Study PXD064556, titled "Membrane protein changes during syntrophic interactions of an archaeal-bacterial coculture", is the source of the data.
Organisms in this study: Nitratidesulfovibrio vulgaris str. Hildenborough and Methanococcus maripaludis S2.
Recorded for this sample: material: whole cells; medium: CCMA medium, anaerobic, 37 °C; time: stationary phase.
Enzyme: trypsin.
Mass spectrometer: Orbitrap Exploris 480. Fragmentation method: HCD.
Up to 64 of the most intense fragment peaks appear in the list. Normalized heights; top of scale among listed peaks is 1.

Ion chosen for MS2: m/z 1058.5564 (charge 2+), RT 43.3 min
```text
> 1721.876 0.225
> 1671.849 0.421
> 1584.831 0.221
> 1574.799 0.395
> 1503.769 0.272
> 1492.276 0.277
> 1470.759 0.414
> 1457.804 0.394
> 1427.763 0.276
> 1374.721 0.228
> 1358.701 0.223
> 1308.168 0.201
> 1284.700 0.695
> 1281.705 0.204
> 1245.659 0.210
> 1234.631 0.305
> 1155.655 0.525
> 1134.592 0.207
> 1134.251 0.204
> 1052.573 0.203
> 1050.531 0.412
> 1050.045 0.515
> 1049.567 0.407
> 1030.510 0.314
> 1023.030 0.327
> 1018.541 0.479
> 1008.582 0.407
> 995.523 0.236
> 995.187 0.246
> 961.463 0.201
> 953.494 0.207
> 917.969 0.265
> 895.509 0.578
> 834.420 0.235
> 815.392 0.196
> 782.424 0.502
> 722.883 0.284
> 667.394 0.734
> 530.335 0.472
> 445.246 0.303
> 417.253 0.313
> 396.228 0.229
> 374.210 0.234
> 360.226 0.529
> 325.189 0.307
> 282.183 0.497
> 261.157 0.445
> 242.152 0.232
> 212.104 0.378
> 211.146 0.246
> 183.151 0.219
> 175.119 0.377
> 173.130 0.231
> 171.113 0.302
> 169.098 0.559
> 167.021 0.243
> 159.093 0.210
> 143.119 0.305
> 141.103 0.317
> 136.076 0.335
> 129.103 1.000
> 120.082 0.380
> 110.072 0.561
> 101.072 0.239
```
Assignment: APLYSNWEFLLDHGIVGGK
Chance of being right: 99%
Formula: C100H146N24O27 | Mass error: +9.1 ppm | Protein: histidine kinase (DVU_3022, Q726T4) | Organism: Nitratidesulfovibrio vulgaris | Precursor neutral mass: 2115.098 Da
Annotated peaks:
```text
> 1721.876 0.225 (?)
> 1671.849 0.421 (y15)
> 1584.831 0.221 (y14)
> 1574.799 0.395 (?)
> 1503.769 0.272 (?)
> 1492.276 0.277 (?)
> 1470.759 0.414 (y13)
> 1457.804 0.394 (?)
> 1427.763 0.276 (?)
> 1374.721 0.228 (?)
> 1358.701 0.223 (?)
> 1308.168 0.201 (?)
> 1284.700 0.695 (y12)
> 1281.705 0.204 (?)
> 1245.659 0.210 (?)
> 1234.631 0.305 (?)
> 1155.655 0.525 (y11)
> 1134.592 0.207 (?)
> 1134.251 0.204 (?)
> 1052.573 0.203 (?)
> 1050.531 0.412 (?)
> 1050.045 0.515 (parent-NH3^2)
> 1049.567 0.407 (parent-H2O^2)
> 1030.510 0.314 (?)
> 1023.030 0.327 (y18^2)
> 1018.541 0.479 (?)
> 1008.582 0.407 (y10)
> 995.523 0.236 (?)
> 995.187 0.246 (?)
> 961.463 0.201 (b8)
> 953.494 0.207 (?)
> 917.969 0.265 (y16^2)
> 895.509 0.578 (y9)
> 834.420 0.235 (?)
> 815.392 0.196 (b7-NH3)
> 782.424 0.502 (y8)
> 722.883 0.284 (?)
> 667.394 0.734 (y7)
> 530.335 0.472 (y6)
> 445.246 0.303 (b4)
> 417.253 0.313 (a4)
> 396.228 0.229 (?)
> 374.210 0.234 (int(PLY))
> 360.226 0.529 (y4)
> 325.189 0.307 (?)
> 282.183 0.497 (b3)
> 261.157 0.445 (y3)
> 242.152 0.232 (?)
> 212.104 0.378 (?)
> 211.146 0.246 (int(PL))
> 183.151 0.219 (int(PL-CO))
> 175.119 0.377 (?)
> 173.130 0.231 (?)
> 171.113 0.302 (int(GI))
> 169.098 0.559 (b2)
> 167.021 0.243 (?)
> 159.093 0.210 (imm(W))
> 143.119 0.305 (int(GI-CO))
> 141.103 0.317 (a2)
> 136.076 0.335 (imm(Y))
> 129.103 1.000 (y1-H2O)
> 120.082 0.380 (imm(F))
> 110.072 0.561 (imm(H))
> 101.072 0.239 (?)
```